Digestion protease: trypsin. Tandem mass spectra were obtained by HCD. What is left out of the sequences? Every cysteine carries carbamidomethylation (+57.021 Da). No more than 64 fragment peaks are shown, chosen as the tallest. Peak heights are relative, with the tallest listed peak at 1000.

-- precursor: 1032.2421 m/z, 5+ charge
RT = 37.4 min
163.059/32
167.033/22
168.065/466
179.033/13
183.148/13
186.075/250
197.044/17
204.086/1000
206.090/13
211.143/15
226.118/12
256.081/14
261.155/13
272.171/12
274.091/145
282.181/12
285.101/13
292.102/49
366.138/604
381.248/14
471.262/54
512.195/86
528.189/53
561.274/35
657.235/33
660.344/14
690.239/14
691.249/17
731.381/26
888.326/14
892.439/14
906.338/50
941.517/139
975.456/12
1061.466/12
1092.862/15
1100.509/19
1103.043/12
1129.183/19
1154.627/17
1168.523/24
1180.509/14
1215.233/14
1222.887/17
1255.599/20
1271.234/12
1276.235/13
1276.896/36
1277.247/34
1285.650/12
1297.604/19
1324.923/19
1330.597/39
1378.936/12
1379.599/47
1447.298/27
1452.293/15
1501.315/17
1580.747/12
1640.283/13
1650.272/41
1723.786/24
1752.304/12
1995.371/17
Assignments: 168.065 = ox HexNAc-2H2O; 183.148 = int. PI-CO; 186.075 = ox HexNAc-H2O; 204.086 = ox HexNAc; 211.143 = int. PI; 226.118 = int. QP; 261.155 = y(3); 274.091 = ox NeuAc-H2O; 282.181 = int. PIA; 285.101 = b(2); 292.102 = ox NeuAc; 366.138 = ox HexHexNAc; 381.248 = int. VPIA; 471.262 = y(9)++; 512.195 = ox HexHexNAcFuc; 528.189 = ox Hex2HexNAc; 561.274 = y(5); 657.235 = ox HexHexNAcNeuAc; 660.344 = y(6); 691.249 = b(5); 731.381 = y(7); 888.326 = b(7)-H2O; 906.338 = b(7); 941.517 = y(9); 1100.509 = Y1+++; 1154.627 = y(11); 1276.235 = Y4+++
Match: M(ox)HYDQSQPPYYN(HexNAc4Hex5Fuc1NeuAc1)VTAMNVPIAVWNGGK selected as M+1
Match confidence: 0.90
Observed mass: 5156.174 Da (M+1 peak)